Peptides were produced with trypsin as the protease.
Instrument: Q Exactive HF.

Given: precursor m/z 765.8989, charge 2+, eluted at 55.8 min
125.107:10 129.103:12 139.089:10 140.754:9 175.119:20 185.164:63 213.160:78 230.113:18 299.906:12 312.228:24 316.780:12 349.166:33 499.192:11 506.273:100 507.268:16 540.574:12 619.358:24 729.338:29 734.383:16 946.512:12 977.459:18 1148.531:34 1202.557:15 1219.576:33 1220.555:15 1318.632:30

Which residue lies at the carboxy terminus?
Arginine, written R.

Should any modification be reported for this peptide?
The answer is no.

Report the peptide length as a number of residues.
14 residues long.

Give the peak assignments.
175.119 y1, 506.273 y4, 619.358 y5, 734.383 y6, 977.459 y8, 1148.531 y10, 1219.576 y11, 1318.632 y12, 213.160 b2, 312.228 b3, 1202.557 y11-NH3, 185.164 a2

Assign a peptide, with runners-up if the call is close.
IVVAGNNEDIPFSR (confidence 99%)

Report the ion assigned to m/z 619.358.
m/z 619.358 represents y5, namely the last 5 residues (IPFSR), charge 1+.

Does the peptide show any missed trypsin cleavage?
No site was missed.

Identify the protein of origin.
Mitochondrial fission factor (MFF, Q3ZCD8), residues 57 to 70; the same sequence is also encoded elsewhere (other genes: 1).

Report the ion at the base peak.
The m/z 506.273 peak is y4, meaning the last 4 residues (PFSR), charge 1+.